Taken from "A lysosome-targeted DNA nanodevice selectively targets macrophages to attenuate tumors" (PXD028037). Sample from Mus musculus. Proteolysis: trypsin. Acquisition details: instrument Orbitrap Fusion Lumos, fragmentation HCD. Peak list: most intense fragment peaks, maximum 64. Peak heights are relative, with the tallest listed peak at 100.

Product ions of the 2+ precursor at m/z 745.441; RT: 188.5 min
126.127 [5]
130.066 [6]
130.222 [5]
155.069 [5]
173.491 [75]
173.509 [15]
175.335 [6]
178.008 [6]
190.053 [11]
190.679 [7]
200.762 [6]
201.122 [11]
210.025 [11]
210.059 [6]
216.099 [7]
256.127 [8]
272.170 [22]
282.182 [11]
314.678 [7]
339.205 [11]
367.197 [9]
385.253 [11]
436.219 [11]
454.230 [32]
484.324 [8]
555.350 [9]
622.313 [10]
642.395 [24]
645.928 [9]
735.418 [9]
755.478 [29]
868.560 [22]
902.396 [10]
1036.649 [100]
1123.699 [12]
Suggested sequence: [Gln->pyro-Glu]-QAALSPALLSGLLPR
Confidence: 99%
Modifications: cyclisation to pyroglutamate on the N-terminus | Elemental formula: C68H116N18O19
Annotated peaks:
| m/z | ion |
|---|---|
| 272.17 | y2+ |
| 385.25 | y3+ |
| 555.35 | y5+ |
| 642.40 | y6+ |
| 755.48 | y7+ |
| 868.56 | y8+ |
| 1036.65 | y10+ |
| 1123.70 | y11+ |
| 367.20 | b4+ |
| 454.23 | b5+ |
| 622.31 | b7+ |
| 436.22 | b5-H2O+ |
| 339.21 | a4+ |
| 201.12 | internal-LS |
| 256.13 | internal-SPA |
| 282.18 | internal-PAL |